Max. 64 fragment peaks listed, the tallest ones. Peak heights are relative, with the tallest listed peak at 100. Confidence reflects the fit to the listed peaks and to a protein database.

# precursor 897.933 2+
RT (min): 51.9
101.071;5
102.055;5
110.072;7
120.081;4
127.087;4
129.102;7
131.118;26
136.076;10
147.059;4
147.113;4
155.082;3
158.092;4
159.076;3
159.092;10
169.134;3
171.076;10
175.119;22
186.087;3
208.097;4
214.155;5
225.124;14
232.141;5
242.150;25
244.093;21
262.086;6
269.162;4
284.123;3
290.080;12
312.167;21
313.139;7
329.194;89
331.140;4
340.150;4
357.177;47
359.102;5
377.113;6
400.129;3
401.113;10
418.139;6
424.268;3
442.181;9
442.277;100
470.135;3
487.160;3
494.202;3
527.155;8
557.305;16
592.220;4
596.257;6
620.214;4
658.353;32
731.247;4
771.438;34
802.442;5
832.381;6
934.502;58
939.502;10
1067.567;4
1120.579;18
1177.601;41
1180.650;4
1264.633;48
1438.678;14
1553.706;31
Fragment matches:
175.119 y1+ +R
232.141 y2+ +G
329.194 y3+ +P
442.277 y4+ +L
557.305 y5+ +D
658.353 y6+ +T
771.438 y7+ +L
934.502 y8+ +Y
1120.579 y9+ +W
1177.601 y10+ +G
1264.633 y11+ +S
158.092 y1-NH3+
312.167 y3-NH3+
424.268 y4-H2O+
129.102 a1+
127.087 int(PG-CO)
155.082 int(PG)
244.093 int(QD)
331.140 int(SGW)
494.202 int(SGWY)
101.071 immonium Q
136.076 immonium Y
159.092 immonium W
Sequences that fit: {"(carb)-IQDMSGWYLTDLPGR": "99%"}
Bond coverage: 11 of 14 | From protein: Laminin subunit alpha-2 (LAMA2, P24043) | Location: 537-551 | Taxon: Homo sapiens | Observed mass: 1793.851 Da | Order not shown by the fragments: I1-M4

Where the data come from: Derived from Homo sapiens. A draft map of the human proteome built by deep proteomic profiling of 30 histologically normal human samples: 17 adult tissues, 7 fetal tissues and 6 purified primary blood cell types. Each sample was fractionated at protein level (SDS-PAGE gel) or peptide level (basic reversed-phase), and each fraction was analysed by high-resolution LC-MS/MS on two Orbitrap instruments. Sample details: clinical group: histologically normal; time: adult; material: heart; extract: SDS-PAGE gel protein fractionation; method: gel fractionation, LTQ Orbitrap Velos; fraction: 01. Digested with trypsin. Fragmented by HCD.